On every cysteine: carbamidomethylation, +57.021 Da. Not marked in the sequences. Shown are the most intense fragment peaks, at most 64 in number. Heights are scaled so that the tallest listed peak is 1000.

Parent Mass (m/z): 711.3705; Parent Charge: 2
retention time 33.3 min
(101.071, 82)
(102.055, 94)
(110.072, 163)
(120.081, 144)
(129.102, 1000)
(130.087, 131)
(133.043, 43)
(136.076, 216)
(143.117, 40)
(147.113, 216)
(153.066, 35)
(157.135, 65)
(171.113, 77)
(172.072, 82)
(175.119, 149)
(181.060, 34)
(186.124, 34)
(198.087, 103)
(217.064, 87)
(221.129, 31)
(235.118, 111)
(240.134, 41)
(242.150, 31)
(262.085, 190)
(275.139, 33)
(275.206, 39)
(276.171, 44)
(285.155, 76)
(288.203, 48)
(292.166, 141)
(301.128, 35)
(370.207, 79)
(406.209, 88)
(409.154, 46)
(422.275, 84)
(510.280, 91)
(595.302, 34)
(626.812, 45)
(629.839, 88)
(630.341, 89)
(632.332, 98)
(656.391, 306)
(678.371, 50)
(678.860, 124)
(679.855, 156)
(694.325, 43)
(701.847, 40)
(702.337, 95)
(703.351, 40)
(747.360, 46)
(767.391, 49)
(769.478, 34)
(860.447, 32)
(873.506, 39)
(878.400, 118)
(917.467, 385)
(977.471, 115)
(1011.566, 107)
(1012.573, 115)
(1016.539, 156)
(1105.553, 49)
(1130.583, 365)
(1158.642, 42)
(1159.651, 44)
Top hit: YKNVGLDSQELR 0.99
Modifications: none
Elemental formula: C61H100N18O21
Calculated mass: 1420.7310 Da
Mass error: -3.2 ppm
Backbone bonds with an ion: 9 of 11
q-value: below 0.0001
Protein: Importin subunit alpha (100115840, A0A7M7G5U8)
Position in protein: 11-22
Protein's organism: Nasonia vitripennis
Measured neutral mass: 1420.726 Da
What each peak is:
175.119,y1
288.203,y2
632.332,y5
747.360,y6
860.447,y7
917.467,y8
1016.539,y9
1130.583,y10
629.839,y11++
292.166,b2
406.209,b3
275.139,b2-NH3
101.071,Q immonium
102.055,E immonium
136.076,Y immonium
630.341,y11++ isotope

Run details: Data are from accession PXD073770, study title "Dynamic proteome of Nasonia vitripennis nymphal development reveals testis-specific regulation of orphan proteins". Sample from Nasonia vitripennis. Digestion of the proteins employed trypsin. Run on Q Exactive HF.